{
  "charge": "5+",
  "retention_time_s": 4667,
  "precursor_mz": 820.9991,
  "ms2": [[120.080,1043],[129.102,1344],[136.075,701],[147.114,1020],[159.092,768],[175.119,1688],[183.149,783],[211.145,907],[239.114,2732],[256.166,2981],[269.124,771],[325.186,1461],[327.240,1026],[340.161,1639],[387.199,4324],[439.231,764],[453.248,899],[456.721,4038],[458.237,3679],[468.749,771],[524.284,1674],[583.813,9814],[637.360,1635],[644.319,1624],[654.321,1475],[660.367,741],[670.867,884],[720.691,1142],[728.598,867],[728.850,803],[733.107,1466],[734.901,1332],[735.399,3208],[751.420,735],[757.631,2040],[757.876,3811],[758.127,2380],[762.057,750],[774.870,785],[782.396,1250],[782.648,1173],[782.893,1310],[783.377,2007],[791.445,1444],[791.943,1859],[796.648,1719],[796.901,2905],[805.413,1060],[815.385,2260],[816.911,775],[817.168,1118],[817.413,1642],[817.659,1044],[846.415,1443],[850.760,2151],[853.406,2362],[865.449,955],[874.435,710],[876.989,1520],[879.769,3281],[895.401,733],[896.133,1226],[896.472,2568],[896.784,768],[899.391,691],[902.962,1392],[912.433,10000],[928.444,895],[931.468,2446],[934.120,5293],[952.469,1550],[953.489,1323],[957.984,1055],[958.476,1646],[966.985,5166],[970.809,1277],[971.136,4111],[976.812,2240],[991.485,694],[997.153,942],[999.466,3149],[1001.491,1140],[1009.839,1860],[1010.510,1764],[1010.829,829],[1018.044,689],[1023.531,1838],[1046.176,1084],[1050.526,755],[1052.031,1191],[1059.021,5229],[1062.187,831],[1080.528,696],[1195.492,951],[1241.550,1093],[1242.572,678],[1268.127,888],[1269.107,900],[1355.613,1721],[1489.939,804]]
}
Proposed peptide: THTIAINNANTFQHQLGALGC(cam)SANPINNQSPGNWAPDR as its M+1 isotope (0.98)
Formula: C174H267N57O57S
Bond coverage: 26 of 37
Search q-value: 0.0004
Precursor neutral mass: 4099.959 Da (M+1 peak)
Peak labels:
912.433 y8
966.985 b18++
387.199 y3
456.721 y8++
458.237 y4
999.466 y9
239.114 b2
931.468 b17++
815.385 y7
783.377 y14++
1023.531 b19++
1355.613 y12
175.119 y1
524.284 b5
958.476 b18-NH3++
340.161 b3
637.360 b6
644.319 y5
654.321 int PINNQS
325.186 int NPI
846.415 b15++
902.962 b16++
782.893 b14++ M+1
782.396 b14++
1052.031 b20++
1241.550 y11
957.984 b18-H2O++
120.080 F immonium
865.449 b8
1269.107 y24++
453.248 b4
1268.127 b24++
774.870 y14-NH3++
269.124 int PGN
468.749 b9++
159.092 W immonium
439.231 int NPIN
1050.526 b10
751.420 b7
895.401 y8-NH3

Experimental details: enzyme=trypsin. These spectra were measured on LTQ Orbitrap Velos.